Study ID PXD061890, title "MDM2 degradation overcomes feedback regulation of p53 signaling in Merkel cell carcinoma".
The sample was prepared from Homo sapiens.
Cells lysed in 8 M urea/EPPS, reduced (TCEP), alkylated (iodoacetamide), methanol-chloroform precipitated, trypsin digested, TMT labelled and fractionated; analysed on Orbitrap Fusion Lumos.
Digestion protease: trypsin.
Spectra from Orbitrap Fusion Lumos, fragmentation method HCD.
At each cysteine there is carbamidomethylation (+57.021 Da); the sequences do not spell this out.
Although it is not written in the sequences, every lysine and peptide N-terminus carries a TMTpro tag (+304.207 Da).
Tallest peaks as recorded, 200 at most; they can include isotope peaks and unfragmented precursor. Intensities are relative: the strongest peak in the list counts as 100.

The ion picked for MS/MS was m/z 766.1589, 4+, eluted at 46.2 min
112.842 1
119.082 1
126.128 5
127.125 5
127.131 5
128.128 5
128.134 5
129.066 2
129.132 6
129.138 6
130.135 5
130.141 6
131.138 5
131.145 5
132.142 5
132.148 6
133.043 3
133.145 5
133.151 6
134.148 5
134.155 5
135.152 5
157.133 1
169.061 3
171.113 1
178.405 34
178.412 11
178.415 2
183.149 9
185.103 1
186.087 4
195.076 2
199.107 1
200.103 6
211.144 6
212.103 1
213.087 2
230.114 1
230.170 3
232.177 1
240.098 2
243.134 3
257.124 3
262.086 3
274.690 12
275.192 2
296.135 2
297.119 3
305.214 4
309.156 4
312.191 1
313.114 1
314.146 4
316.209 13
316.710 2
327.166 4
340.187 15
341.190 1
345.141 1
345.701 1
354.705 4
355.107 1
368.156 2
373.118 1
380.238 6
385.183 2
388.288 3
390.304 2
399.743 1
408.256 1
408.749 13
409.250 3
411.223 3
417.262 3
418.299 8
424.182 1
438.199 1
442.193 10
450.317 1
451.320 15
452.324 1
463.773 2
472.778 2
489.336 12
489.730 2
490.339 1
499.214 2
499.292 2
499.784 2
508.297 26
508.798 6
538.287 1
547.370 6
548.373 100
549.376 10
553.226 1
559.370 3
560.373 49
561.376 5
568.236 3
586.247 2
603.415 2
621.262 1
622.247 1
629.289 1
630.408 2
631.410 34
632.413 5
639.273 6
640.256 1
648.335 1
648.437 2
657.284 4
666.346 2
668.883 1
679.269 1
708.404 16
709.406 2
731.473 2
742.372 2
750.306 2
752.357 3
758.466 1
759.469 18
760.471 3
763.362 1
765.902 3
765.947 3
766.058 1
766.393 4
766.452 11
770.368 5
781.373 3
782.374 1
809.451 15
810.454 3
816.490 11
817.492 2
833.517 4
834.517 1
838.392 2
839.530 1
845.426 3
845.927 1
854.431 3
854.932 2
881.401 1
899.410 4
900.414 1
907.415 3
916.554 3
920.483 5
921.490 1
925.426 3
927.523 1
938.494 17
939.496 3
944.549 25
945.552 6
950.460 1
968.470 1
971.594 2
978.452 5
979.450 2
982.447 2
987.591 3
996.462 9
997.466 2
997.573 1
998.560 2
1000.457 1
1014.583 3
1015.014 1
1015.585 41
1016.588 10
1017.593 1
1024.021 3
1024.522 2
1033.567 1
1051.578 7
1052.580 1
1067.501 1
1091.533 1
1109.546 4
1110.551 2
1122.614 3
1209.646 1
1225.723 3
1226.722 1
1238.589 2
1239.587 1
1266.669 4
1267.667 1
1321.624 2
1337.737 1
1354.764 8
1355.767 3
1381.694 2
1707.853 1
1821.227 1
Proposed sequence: LAAAQGQAPLEPTQDGSAIETCPK, high
Modified residues: only the fixed ones
Calculated mass: 3060.6047 Da
Bond coverage: 20 of 23
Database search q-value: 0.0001
Protein's organism: Homo sapiens
Measured neutral mass: 3060.606 Da
Residues whose order the peaks leave open: P9-L10, P12-Q14
Labelled peaks:
548.373  y2+
560.373  b3+
1015.585  b8+
631.410  b4+
944.549  b7+
759.469  b5+
938.494  y5+
708.404  y3+
809.451  y4+
340.187  internal PLE
451.320  y1+
274.690  y2++
489.336  b2+
816.490  b6+
442.193  internal PTQD
549.376  y2+ isotope
1016.588  b8+ isotope
183.149  internal PL-CO
1354.764  b11+
418.299  b1+
1051.578  y6+
129.138  reporter
945.552  b7+ isotope
200.103  internal AQ
133.151  reporter
129.132  reporter
211.144  internal PL
132.148  reporter
130.141  reporter
561.376  b3+ isotope
133.145  reporter
134.148  reporter
130.135  reporter
127.131  reporter
127.125  reporter
126.128  reporter
128.134  reporter
131.138  reporter
131.145  reporter
134.155  reporter
128.128  reporter
135.152  reporter
920.483  y5-H2O+
132.142  reporter
632.413  b4+ isotope
354.705  y3++
186.087  internal QG
327.166  internal PTQ
1266.669  y9+
309.156  internal PTQ-H2O
314.146  internal QGQ
305.214  cleaved tag
810.454  y4+ isotope
257.124  internal AQG
854.431  y13++
1355.767  b11+ isotope
916.554  a7+
1024.021  y16++
133.043  Imm-C(cam)
1225.723  b10+
760.471  b5+ isotope
1122.614  y7+
262.086  internal TC
939.496  y5+ isotope
845.426  y13-H2O++
987.591  a8+
411.223  internal APLE
243.134  internal LE
1024.522  y16++ isotope
666.346  internal PLEPTQ
854.932  y13++ isotope
731.473  a5+
998.560  b8-NH3+
817.492  b6+ isotope
709.406  y3+ isotope
1381.694  y10+
390.304  a1+
586.247  internal PTQDGS
603.415  a4+
499.214  internal PTQDG
385.183  internal AQGQ
275.192  y2++ isotope
1017.593  b8+ 2nd isotope
1707.853  y13+
1209.646  y8+
1052.580  y6+ isotope
1015.014  y16-H2O++
341.190  internal PLE isotope
171.113  internal PT-CO
921.490  y5-H2O+ isotope
845.927  y13-H2O++ isotope
199.107  internal PT
927.523  b7-NH3+
230.114  internal TQ
1337.737  b11-NH3+
212.103  internal TQ-H2O
538.287  internal PLEPT
452.324  y1+ isotope
1267.667  y9+ isotope
345.141  internal TQD
1033.567  y6-H2O+
997.573  b8-H2O+
1226.722  b10+ isotope
490.339  b2+ isotope